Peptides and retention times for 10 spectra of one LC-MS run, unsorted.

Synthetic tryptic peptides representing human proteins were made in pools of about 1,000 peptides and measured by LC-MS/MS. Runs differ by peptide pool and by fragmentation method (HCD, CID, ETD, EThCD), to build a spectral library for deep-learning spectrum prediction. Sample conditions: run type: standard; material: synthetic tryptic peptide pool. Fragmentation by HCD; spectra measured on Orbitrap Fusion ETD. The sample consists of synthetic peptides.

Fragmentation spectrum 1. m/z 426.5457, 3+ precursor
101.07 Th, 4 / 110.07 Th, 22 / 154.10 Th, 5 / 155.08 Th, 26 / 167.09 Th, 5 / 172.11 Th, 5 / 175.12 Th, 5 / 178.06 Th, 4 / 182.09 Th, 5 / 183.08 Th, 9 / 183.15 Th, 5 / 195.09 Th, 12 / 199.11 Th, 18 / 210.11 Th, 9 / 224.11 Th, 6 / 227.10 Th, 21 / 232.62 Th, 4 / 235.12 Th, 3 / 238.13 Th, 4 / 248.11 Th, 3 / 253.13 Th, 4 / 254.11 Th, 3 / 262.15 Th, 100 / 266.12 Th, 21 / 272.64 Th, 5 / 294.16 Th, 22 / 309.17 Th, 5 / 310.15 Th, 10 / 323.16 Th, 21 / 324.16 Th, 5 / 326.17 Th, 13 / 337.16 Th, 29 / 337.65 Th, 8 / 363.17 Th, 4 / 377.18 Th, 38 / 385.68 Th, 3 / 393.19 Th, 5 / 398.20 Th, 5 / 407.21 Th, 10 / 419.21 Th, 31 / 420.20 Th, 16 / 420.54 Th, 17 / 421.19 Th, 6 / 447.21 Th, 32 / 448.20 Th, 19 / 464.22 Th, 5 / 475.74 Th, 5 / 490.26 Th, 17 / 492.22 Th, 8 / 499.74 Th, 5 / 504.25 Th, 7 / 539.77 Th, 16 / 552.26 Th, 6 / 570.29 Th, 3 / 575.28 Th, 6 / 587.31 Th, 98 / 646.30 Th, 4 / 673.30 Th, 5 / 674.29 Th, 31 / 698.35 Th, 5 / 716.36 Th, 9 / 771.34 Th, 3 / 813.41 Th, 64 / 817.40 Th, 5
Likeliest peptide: QAAGHPEPLDSR
Probability: 0.99
Peak assignments: 262.15 [y2]; 587.31 [y5]; 813.41 [y7]; 377.18 [y3]; 447.21 [b5-H2O]; 674.29 [b7-NH3]; 337.16 [b7-H2O(2+)]; 294.16 [y5(2+)]; 110.07 [H immonium]; 266.12 [int. AGH]; 227.10 [int. PE]; 448.20 [b5-NH3]; 199.11 [int. PE-CO]; 490.26 [y4]; 420.54 [precursor-H2O(3+)]; 539.77 [y10(2+)]; 326.17 [int. PLD]; 195.09 [int. GH]; 310.15 [b4-H2O]; 407.21 [y7(2+)]; 716.36 [y6]; 183.08 [b2-NH3]; 337.65 [b7-H2O(2+) M+1]; 504.25 [y9(2+)]; 224.11 [b5-H2O(2+)]; 575.28 [y11(2+)]; 421.19 [int. GHPE]; 552.26 [int. PEPLD]; 167.09 [int. GH-CO]; 499.74 [b10-H2O(2+)]; 398.20 [y7-H2O(2+)]; 698.35 [y6-H2O]; 175.12 [y1]; 673.30 [b7-H2O]; 324.16 [int. PEP]; 172.11 [a2]; 272.64 [b6-H2O(2+)]; 182.09 [b2-H2O]; 475.74 [y8(2+)]; 253.13 [b3-H2O]; 101.07 [a1]; 363.17 [int. AGHP]; 235.12 [int. HP]; 570.29 [y5-NH3]; 254.11 [b3-NH3]; 385.68 [b8-H2O(2+)]; 771.34 [b8-NH3]
Eluted at 14.4 min

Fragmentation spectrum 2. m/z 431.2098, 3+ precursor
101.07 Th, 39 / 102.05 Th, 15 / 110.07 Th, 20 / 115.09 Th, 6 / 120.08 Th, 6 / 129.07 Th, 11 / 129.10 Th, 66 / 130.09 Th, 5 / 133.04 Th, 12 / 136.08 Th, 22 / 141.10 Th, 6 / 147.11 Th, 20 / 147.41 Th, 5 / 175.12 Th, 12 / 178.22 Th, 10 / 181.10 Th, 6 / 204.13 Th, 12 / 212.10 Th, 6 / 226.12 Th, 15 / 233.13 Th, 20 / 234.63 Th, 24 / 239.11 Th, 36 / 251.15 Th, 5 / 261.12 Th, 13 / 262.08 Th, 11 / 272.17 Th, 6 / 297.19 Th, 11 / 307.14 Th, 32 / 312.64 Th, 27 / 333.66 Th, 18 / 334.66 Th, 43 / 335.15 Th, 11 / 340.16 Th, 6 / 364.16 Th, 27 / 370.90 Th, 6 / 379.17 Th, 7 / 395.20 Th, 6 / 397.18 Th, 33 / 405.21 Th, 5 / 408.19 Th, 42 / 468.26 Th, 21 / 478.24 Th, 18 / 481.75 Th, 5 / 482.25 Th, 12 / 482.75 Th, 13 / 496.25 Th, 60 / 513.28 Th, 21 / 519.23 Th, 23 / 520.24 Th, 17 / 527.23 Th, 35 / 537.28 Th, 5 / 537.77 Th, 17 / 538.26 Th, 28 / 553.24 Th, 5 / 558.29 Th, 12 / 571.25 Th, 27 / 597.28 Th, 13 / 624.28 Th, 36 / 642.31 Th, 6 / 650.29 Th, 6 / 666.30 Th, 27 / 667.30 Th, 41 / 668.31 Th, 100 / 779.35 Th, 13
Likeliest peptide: THTGVQPYTC(+57.02)K
Probability: 0.99
Peak assignments: 668.31 [y5]; 129.10 [y1-H2O]; 496.25 [b5]; 334.66 [y5(2+)]; 408.19 [y3]; 101.07 [Q immonium]; 239.11 [b2]; 397.18 [b4]; 307.14 [y2]; 571.25 [y4]; 136.08 [Y immonium]; 468.26 [a5]; 147.11 [y1]; 110.07 [H immonium]; 478.24 [b5-H2O]; 779.35 [y6-NH3]; 133.04 [C(cam) immonium]; 335.15 [y5(2+) M+1]; 379.17 [b4-H2O]; 395.20 [int. HTGV]; 650.29 [y5-H2O]; 340.16 [b3]; 553.24 [y4-H2O]; 130.09 [y1-NH3]
Eluted at 14.3 min

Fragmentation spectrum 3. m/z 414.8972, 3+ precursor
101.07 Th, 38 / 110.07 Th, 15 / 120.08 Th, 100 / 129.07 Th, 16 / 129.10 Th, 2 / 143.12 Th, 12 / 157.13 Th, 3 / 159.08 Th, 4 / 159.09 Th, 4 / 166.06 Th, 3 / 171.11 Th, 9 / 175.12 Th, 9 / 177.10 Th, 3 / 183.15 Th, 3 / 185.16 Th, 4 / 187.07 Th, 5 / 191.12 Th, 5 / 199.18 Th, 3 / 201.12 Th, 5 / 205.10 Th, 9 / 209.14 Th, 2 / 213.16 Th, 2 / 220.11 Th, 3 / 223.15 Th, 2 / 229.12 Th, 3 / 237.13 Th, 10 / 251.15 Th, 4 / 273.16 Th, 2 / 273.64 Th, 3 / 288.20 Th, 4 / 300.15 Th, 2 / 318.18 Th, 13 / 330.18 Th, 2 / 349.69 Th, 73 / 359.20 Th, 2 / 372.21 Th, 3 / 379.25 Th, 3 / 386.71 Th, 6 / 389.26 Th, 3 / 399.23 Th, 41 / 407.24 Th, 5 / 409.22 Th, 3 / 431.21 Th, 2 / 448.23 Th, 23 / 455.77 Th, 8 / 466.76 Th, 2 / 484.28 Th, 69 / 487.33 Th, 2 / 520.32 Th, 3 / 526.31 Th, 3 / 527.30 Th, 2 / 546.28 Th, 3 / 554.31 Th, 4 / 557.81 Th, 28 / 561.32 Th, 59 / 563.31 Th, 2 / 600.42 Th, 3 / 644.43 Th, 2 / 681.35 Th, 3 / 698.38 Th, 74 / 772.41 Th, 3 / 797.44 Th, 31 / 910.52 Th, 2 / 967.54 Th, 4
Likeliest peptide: GAFGIVHLC(+57.02)LR
Probability: 0.99
Peak assignments: 120.08 [F immonium]; 698.38 [y5]; 349.69 [y5(2+)]; 484.28 [y8(2+)]; 561.32 [y4]; 399.23 [y6(2+)]; 101.07 [a2]; 797.44 [y6]; 557.81 [y9(2+)]; 448.23 [y3]; 129.07 [b2]; 110.07 [H immonium]; 318.18 [int. FGI]; 143.12 [int. GI-CO]; 237.13 [int. VH]; 205.10 [int. FG]; 175.12 [y1]; 171.11 [int. GI]; 455.77 [y7(2+)]; 407.24 [int. GIVH]; 288.20 [y2]; 185.16 [int. IV-CO]; 967.54 [y8]; 251.15 [int. HL]; 681.35 [y5-NH3]; 372.21 [y9(3+)]; 409.22 [precursor-NH3(3+)]; 177.10 [int. FG-CO]; 209.14 [int. VH-CO]; 431.21 [y3-NH3]; 223.15 [int. HL-CO]; 213.16 [int. IV]
Eluted at 41.0 min

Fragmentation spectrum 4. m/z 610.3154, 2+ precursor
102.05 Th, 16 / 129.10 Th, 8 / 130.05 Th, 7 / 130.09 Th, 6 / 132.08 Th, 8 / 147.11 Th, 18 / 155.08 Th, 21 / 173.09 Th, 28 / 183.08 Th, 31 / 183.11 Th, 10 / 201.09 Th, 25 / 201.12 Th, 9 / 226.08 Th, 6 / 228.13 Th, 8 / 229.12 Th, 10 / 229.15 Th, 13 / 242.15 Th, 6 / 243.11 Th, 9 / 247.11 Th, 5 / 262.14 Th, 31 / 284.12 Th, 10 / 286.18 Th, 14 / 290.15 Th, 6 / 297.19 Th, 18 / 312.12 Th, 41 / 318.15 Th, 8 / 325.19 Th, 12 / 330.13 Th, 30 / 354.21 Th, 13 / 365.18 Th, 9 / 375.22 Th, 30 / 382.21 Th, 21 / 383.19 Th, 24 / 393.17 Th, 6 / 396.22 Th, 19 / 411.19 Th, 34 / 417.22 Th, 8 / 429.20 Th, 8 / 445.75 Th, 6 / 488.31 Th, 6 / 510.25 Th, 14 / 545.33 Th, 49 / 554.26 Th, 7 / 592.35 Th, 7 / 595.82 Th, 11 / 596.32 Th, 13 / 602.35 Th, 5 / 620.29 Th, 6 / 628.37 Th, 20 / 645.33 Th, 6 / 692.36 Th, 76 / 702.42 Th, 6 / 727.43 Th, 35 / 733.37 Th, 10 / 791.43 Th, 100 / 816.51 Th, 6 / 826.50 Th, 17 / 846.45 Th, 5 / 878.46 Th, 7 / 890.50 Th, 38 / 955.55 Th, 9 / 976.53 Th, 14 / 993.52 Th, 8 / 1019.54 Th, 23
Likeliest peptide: EAEVVM(+15.99)GIIDK
Probability: 0.99
Peak assignments: 791.43 [y7]; 692.36 [y6]; 545.33 [y5]; 312.12 [b3-H2O]; 890.50 [y8]; 727.43 [y7-CH4SO]; 411.19 [b4-H2O]; 183.08 [b2-H2O]; 262.14 [y2]; 375.22 [y3]; 330.13 [b3]; 173.09 [a2]; 201.09 [b2]; 1019.54 [y9]; 628.37 [y6-CH4SO]; 396.22 [y7(2+)]; 147.11 [y1]; 826.50 [y8-CH4SO]; 102.05 [a1]; 510.25 [b5-H2O]; 229.12 [int. EV]; 955.55 [y9-CH4SO]; 201.12 [int. EV-CO]; 129.10 [y1-H2O]; 318.15 [int. M(+15.99)GI]; 417.22 [int. VM(+15.99)GI]; 429.20 [b4]; 445.75 [y8(2+)]; 130.09 [y1-NH3]; 488.31 [y4]; 247.11 [int. VM(+15.99)]
Eluted at 39.3 min

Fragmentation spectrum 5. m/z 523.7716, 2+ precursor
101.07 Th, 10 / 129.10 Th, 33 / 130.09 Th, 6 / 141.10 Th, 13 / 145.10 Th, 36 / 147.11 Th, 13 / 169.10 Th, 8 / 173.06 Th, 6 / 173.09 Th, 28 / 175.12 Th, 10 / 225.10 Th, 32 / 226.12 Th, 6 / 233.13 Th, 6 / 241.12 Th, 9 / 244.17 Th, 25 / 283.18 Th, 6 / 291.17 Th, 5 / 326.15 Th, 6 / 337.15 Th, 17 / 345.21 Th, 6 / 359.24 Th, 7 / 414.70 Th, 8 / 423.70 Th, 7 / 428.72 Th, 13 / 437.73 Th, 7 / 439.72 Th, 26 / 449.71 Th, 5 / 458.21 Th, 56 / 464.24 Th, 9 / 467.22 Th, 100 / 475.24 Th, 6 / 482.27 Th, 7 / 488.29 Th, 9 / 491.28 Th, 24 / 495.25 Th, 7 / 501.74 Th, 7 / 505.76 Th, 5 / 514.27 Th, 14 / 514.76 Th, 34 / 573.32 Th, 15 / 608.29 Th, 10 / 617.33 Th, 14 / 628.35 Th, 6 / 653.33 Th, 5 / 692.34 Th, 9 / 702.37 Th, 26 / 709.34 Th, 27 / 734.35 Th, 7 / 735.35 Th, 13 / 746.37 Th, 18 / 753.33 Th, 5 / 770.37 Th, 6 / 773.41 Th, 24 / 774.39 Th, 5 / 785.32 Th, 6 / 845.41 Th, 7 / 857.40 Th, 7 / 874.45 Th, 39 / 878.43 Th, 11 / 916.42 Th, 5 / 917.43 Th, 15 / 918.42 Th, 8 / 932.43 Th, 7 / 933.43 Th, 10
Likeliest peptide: TATAEVETPK
Probability: 0.99
Peak assignments: 874.45 [y8]; 145.10 [a2]; 514.76 [precursor-H2O(2+)]; 129.10 [y1-H2O]; 173.09 [b2]; 702.37 [y6]; 244.17 [y2]; 773.41 [y7]; 573.32 [y5]; 147.11 [y1]; 464.24 [y9-H2O(2+)]; 437.73 [y8(2+)]; 345.21 [y3]; 130.09 [y1-NH3]
Eluted at 17.3 min

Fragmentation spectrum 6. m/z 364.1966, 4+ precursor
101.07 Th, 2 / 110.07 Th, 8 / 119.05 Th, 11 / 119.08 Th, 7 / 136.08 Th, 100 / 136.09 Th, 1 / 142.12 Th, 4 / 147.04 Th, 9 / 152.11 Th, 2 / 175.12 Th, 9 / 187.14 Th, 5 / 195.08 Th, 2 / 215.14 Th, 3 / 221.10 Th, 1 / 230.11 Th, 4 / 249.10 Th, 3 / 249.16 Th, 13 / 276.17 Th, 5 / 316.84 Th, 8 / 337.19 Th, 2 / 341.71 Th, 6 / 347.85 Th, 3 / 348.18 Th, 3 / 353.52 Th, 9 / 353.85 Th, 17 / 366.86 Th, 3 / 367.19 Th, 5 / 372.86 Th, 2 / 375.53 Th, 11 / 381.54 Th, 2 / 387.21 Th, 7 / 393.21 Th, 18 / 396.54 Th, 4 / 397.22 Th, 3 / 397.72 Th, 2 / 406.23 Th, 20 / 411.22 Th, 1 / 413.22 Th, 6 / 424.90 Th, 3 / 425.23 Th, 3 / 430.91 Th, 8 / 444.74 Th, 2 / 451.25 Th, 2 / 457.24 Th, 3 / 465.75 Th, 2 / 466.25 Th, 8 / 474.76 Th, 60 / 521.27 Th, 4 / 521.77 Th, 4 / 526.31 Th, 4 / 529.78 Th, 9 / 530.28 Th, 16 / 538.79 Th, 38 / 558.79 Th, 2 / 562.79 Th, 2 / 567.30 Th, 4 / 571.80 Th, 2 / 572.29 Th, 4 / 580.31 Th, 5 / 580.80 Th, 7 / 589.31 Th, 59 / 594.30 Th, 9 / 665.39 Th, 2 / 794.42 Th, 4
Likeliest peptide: YLTQHERIHTR
Probability: 0.99
Peak assignments: 136.08 [Y immonium]; 474.76 [y7(2+)]; 589.31 [y9(2+)]; 538.79 [y8(2+)]; 406.23 [y6(2+)]; 393.21 [y9(3+)]; 530.28 [y8-NH3(2+)]; 249.16 [a2]; 529.78 [y8-H2O(2+)]; 175.12 [y1]; 466.25 [y7-NH3(2+)]; 430.91 [y10(3+)]; 316.84 [y7(3+)]; 110.07 [H immonium]; 580.80 [b9-H2O(2+)]; 341.71 [y5(2+)]; 413.22 [y3]; 187.14 [int. LT-CO]; 276.17 [y2]; 580.31 [y9-H2O(2+)]; 230.11 [int. TQ]; 526.31 [y4]; 794.42 [y6-NH3]; 215.14 [int. LT]; 347.85 [b8(3+)]; 397.22 [y6-H2O(2+)]; 348.18 [b8(3+) M+1]; 465.75 [y7-H2O(2+)]; 101.07 [Q immonium]; 665.39 [y5-NH3]; 397.72 [y6-NH3(2+)]
Eluted at 12.2 min

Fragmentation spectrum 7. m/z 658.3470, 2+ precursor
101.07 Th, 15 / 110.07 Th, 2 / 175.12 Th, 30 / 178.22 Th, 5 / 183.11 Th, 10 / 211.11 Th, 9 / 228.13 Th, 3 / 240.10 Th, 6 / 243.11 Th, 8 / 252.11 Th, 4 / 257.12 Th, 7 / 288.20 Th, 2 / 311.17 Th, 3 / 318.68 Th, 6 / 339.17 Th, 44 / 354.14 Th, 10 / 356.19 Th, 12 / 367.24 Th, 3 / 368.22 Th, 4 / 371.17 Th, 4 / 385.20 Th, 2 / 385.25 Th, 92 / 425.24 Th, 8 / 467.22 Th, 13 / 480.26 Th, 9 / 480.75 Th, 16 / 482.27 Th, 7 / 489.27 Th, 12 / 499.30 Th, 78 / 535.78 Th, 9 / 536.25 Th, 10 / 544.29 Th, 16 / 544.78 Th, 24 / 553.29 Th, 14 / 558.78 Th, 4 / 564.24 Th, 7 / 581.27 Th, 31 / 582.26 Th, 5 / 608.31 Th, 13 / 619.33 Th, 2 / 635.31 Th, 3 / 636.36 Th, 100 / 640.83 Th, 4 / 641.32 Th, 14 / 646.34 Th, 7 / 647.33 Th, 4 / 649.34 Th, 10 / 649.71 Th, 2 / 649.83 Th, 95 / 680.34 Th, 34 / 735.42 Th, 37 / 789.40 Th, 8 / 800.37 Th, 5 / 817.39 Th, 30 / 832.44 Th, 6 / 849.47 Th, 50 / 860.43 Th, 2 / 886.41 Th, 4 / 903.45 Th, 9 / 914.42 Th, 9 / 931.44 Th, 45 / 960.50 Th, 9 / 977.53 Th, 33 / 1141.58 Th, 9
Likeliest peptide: (-17.03)-QVQQNVHNPIR
Probability: 0.99
Peak assignments: 636.36 [y5]; 649.83 [precursor-NH3(2+)]; 385.25 [y3]; 499.30 [y4]; 849.47 [y7]; 931.44 [b8]; 339.17 [b3]; 735.42 [y6]; 680.34 [b6]; 977.53 [y8]; 581.27 [b5]; 175.12 [y1]; 817.39 [b7]; 544.78 [y9-NH3(2+)]; 480.75 [y8-NH3(2+)]; 101.07 [Q immonium]; 553.29 [y9(2+)]; 467.22 [b4]; 489.27 [y8(2+)]; 356.19 [int. VQQ]; 649.34 [precursor-H2O(2+)]; 183.11 [a2]; 960.50 [y8-NH3]; 211.11 [b2]; 903.45 [a8]; 914.42 [b8-NH3]; 1141.58 [b10]; 425.24 [y7(2+)]; 789.40 [a7]; 243.11 [int. QN]; 257.12 [int. QQ]; 482.27 [y4-NH3]; 564.24 [b5-NH3]; 832.44 [y7-NH3]; 318.68 [y5(2+)]; 800.37 [b7-NH3]; 371.17 [int. QQN]; 252.11 [int. HN]; 367.24 [y3-H2O]; 311.17 [a3]; 228.13 [int. VQ]; 288.20 [y2]; 110.07 [H immonium]; 619.33 [y5-NH3]
Eluted at 23.9 min

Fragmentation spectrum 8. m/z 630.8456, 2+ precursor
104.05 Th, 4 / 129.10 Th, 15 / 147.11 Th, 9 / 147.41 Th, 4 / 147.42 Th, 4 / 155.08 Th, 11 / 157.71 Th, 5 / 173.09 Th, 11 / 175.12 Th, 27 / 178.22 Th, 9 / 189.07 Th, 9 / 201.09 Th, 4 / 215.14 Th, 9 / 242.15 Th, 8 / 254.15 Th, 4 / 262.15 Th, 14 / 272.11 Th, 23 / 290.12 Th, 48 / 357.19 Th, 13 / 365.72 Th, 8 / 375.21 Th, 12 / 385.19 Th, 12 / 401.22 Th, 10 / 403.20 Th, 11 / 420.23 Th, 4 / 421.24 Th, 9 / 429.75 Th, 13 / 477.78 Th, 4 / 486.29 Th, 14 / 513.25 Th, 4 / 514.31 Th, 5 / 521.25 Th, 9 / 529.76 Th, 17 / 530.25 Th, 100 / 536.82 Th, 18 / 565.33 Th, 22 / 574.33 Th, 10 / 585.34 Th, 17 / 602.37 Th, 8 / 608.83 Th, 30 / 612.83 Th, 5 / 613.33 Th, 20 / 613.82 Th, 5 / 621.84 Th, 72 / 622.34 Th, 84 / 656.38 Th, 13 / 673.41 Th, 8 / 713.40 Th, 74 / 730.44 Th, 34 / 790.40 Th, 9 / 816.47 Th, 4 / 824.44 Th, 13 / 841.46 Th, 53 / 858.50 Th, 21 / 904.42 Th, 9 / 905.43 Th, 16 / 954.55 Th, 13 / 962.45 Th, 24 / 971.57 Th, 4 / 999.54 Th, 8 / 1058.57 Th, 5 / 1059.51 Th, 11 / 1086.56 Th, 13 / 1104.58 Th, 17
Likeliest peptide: MGTLQGAALRSR
Probability: 0.99
Peak assignments: 622.34 [precursor-NH3(2+)]; 713.40 [y7-NH3]; 621.84 [precursor-H2O(2+)]; 841.46 [y8-NH3]; 290.12 [b3]; 730.44 [y7]; 175.12 [y1]; 272.11 [b3-H2O]; 565.33 [y11(2+)]; 858.50 [y8]; 536.82 [y10(2+)]; 585.34 [y5-NH3]; 486.29 [y9(2+)]; 262.15 [y2]; 954.55 [y9-NH3]; 429.75 [y8(2+)]; 1086.56 [b11]; 656.38 [y6-NH3]; 375.21 [a4]; 385.19 [b4-H2O]; 403.20 [b4]; 401.22 [y3-NH3]; 189.07 [b2]; 421.24 [y8-NH3(2+)]; 215.14 [int. TL]; 365.72 [y7(2+)]; 999.54 [b10]; 602.37 [y5]; 242.15 [int. LQ]; 673.41 [y6]; 1058.57 [a11]; 514.31 [y4-NH3]; 513.25 [b5-H2O]; 971.57 [y9]; 104.05 [M immonium]; 477.78 [y9-NH3(2+)]
Eluted at 22.6 min

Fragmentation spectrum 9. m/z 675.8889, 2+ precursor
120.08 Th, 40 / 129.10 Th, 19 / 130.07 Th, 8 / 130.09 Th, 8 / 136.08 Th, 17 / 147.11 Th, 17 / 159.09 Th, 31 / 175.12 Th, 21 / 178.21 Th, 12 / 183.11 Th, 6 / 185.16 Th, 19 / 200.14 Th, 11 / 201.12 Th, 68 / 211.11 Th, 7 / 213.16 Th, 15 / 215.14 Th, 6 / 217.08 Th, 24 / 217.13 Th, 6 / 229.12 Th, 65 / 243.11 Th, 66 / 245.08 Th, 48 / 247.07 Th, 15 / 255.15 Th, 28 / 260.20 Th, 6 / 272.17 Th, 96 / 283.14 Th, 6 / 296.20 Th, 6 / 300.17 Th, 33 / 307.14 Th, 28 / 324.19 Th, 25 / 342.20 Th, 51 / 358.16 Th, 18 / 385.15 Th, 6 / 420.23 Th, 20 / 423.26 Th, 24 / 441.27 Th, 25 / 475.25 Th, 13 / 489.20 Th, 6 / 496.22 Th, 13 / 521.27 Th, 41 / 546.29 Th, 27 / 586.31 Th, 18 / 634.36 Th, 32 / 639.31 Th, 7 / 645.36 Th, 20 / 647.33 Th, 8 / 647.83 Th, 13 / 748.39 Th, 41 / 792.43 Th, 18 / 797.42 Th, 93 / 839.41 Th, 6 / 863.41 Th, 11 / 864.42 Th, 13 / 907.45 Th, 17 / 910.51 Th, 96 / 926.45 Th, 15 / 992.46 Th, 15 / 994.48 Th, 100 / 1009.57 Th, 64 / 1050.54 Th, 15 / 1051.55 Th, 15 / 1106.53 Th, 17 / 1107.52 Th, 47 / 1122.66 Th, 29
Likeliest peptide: EVIVLYLTLC(+57.02)K
Probability: 0.99
Peak assignments: 910.51 [y7]; 797.42 [y6]; 201.12 [a2]; 229.12 [b2]; 1009.57 [y8]; 342.20 [b3]; 521.27 [y4]; 634.36 [y5]; 1122.66 [y9]; 307.14 [y2]; 324.19 [b3-H2O]; 441.27 [b4]; 423.26 [b4-H2O]; 420.23 [y3]; 129.10 [y1-H2O]; 185.16 [int. VI-CO]; 136.08 [Y immonium]; 147.11 [y1]; 213.16 [int. VI]; 130.09 [y1-NH3]; 211.11 [b2-H2O]; 215.14 [int. LT]
Eluted at 52.3 min

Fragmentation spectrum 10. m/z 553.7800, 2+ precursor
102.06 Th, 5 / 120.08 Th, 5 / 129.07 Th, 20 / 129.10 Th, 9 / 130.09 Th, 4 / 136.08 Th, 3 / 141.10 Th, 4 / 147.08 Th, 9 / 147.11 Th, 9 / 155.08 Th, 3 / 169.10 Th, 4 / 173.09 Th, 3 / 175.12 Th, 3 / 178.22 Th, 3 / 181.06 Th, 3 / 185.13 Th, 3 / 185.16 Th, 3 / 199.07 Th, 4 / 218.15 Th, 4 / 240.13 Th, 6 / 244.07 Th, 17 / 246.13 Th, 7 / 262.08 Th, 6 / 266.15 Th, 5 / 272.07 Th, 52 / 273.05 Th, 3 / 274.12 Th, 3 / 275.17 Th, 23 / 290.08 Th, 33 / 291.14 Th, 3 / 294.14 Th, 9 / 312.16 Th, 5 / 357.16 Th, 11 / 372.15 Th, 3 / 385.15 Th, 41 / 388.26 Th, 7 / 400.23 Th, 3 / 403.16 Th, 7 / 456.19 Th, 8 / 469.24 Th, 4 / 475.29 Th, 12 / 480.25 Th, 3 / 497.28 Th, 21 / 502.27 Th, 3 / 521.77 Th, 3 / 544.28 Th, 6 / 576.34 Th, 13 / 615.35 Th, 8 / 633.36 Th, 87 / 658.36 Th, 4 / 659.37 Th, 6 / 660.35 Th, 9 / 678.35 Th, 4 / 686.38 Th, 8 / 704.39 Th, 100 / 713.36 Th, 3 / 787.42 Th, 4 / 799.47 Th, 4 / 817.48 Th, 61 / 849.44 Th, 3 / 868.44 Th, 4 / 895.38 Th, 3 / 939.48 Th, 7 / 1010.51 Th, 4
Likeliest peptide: EC(+57.02)LAGTSLGAK
Probability: 0.99
Peak assignments: 704.39 [y8]; 633.36 [y7]; 817.48 [y9]; 272.07 [b2-H2O]; 385.15 [b3-H2O]; 290.08 [b2]; 275.17 [y3]; 129.07 [int. AG]; 576.34 [y6]; 475.29 [y5]; 129.10 [y1-H2O]; 147.11 [y1]; 615.35 [y7-H2O]; 686.38 [y8-H2O]; 456.19 [b4-H2O]; 403.16 [b3]; 388.26 [y4]; 246.13 [int. C(+57.02)L-CO]; 262.08 [a2]; 102.06 [a1]; 218.15 [y2]; 130.09 [y1-NH3]; 799.47 [y9-H2O]; 274.12 [int. C(+57.02)L]; 185.13 [int. LA]; 480.25 [y10-H2O(2+)]; 400.23 [y9-H2O(2+)]
Eluted at 23.2 min